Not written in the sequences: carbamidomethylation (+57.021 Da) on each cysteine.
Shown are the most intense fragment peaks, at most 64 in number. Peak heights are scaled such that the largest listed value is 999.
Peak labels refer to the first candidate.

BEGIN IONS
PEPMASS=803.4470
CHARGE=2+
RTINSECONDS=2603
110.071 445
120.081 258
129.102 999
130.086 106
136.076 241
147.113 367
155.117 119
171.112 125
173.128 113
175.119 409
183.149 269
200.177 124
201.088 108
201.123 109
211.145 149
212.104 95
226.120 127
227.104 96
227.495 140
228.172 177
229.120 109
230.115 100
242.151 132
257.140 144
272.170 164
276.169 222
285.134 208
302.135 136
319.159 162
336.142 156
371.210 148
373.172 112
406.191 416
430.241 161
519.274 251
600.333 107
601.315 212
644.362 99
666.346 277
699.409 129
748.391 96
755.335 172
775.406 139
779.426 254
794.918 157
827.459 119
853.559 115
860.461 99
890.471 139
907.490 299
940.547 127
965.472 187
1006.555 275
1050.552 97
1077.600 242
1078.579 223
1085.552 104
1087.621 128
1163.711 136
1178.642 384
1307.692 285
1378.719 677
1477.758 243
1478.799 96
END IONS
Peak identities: 147.113 (y1+ +K), 319.159 (y3+ +GD), 406.191 (y4+ +S), 519.274 (y5+ +I), 666.346 (y6+ +F), 779.426 (y7+ +L), 907.490 (y8+ +Q), 1006.555 (y9+ +V), 1077.600 (y10+ +A), 1178.642 (y11+ +T), 1307.692 (y12+ +E), 1378.719 (y13+ +A), 228.172 (b2+ +KV), 600.333 (b6+), 699.409 (b7+ +V), 827.459 (b8+ +Q), 940.547 (b9+ +L), 1087.621 (b10+ +F), 644.362 (b12++ +IS), 129.102 (y1-H2O+), 130.086 (y1-NH3+), 302.135 (y3-NH3+), 890.471 (y8-NH3+), 211.145 (b2-NH3+), 200.177 (a2+), 794.918 (prec-NH3++), 171.112 (int VA), 173.128 (int IS-CO), 201.088 (int AE), 201.123 (int IS), 242.151 (int QL), 373.172 (int AETA), 120.081 (immonium F)
Best hit: KVAETAVQLFISGDK, 99%
Mass error: +1.3 ppm | Share of listed intensity explained: 59% | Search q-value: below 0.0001 | Protein match: Eukaryotic peptide chain release factor subunit 1 (ETF1, Q0VCX5) | Residues: 204-218 | Protein's organism: Bos taurus | Observed mass: 1604.879 Da

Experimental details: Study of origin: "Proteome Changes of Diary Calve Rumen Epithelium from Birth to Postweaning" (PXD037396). organism=Bos taurus. Sample details: strain: Holstein; material: rumen epithelium. The proteins had been digested by trypsin. The fragmentation method was HCD, and the measurements were made on Q Exactive HF.